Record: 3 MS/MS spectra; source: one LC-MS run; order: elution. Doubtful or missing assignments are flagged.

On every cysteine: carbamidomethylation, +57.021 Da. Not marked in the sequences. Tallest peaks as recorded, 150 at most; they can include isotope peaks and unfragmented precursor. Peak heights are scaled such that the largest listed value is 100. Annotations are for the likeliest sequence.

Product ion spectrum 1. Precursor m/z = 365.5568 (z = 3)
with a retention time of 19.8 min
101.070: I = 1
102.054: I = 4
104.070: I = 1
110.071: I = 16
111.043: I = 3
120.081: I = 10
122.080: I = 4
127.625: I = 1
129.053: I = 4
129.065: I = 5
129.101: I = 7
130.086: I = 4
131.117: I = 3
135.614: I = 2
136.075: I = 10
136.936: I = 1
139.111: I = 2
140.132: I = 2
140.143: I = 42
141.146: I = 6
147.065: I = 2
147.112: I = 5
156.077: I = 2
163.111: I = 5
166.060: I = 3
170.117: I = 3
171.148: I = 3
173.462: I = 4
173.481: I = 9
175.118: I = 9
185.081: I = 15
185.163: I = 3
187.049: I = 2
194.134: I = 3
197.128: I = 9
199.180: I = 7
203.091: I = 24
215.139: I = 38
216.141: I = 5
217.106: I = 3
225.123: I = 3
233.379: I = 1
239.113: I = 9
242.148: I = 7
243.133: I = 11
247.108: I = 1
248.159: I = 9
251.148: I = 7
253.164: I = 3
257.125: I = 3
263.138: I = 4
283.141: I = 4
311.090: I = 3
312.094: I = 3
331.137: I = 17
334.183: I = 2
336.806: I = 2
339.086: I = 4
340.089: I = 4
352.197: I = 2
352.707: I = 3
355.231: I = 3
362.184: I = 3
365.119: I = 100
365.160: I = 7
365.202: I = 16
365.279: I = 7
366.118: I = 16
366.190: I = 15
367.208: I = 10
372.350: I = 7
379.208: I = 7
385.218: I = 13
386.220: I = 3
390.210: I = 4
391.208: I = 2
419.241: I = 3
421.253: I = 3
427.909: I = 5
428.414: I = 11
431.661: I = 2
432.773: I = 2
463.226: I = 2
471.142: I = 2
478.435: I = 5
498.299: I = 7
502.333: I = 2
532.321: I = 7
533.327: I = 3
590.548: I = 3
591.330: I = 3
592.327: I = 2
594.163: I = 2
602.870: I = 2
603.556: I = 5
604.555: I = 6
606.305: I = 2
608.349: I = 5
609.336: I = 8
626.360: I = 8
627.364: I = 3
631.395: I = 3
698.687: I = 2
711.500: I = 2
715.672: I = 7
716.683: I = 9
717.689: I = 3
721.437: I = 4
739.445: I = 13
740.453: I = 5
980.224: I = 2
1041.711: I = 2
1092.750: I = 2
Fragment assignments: 101.070 = imm. Q | 102.054 = imm. E | 110.071 = imm. H | 129.101 = y1-H2O | 130.086 = y1-NH3 | 147.112 = y1 | 215.139 = a2 | 216.141 = a2 iso1 | 225.123 = b2-H2O | 243.133 = b2 | 248.159 = y2 | 352.197 = IHT internal | 355.231 = ILQ internal | 367.208 = y3-H2O | 379.208 = QIH internal | 385.218 = y3 | 386.220 = y3 iso1 | 498.299 = y4 | 608.349 = y5-H2O | 609.336 = y5-NH3 | 626.360 = y5 | 627.364 = y5 iso1 | 721.437 = y6-H2O | 739.445 = y6 | 740.453 = y6 iso1
Top candidate: LEILQIHTK - high
Mods: none | Intensity explained: 26% | Order not shown by the fragments: L1-E2

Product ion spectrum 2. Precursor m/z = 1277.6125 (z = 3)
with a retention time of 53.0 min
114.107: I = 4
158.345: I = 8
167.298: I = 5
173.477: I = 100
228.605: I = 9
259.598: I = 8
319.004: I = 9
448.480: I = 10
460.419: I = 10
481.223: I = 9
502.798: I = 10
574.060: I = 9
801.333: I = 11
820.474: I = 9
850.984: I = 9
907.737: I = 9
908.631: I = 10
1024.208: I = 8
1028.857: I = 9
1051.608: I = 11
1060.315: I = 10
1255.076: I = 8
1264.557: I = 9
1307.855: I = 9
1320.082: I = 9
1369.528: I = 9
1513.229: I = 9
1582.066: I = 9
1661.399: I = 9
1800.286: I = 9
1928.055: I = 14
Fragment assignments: -
Top candidate: unassigned

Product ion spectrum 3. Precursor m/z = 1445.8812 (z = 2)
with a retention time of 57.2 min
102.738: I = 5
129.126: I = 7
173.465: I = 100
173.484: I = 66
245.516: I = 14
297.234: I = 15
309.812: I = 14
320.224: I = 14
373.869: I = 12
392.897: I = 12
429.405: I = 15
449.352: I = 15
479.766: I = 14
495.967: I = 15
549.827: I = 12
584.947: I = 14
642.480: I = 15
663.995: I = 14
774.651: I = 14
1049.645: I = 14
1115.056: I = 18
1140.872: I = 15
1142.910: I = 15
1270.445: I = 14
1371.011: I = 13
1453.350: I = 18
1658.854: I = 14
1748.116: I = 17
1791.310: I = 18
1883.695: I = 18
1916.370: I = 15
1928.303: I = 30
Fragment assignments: -
Top candidate: no peptide assigned

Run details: Species sampled: Mus musculus. Sample conditions: material: liver tissue; health: normal tissue. The sample was digested using trypsin. MS/MS on Orbitrap Fusion, fragmentation by HCD.